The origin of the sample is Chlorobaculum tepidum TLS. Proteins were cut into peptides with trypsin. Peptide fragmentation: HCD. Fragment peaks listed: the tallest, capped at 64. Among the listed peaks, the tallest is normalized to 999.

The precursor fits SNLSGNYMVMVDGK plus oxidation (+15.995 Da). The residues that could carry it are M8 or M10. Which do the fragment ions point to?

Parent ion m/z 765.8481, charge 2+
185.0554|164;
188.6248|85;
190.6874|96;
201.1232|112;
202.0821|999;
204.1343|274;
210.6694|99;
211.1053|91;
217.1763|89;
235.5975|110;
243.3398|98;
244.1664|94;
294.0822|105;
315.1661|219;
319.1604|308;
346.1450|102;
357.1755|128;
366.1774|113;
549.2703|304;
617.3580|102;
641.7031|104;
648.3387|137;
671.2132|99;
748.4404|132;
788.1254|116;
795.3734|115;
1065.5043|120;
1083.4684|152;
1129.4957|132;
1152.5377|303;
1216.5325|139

The modification resides on M8; written in full, SNLSGNYM[Oxidation]VMVDGK. Ion(s) y5 at 549.2703 and y6 at 648.3387: match for M8, no match for M10.

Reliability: 0.99
Labelled peaks: 185.0554 [b2-NH3]; 201.1232 [int(LS)]; 202.0821 [b2]; 204.1343 [y2]; 315.1661 [b3]; 319.1604 [y3]; 346.1450 [int(MVD)]; 549.2703 [y5]; 648.3387 [y6]; 795.3734 [y7]; 1065.5043 [y10-CH4SO]; 1129.4957 [y10]; 1152.5377 [y11-CH4SO]; 1216.5325 [y11]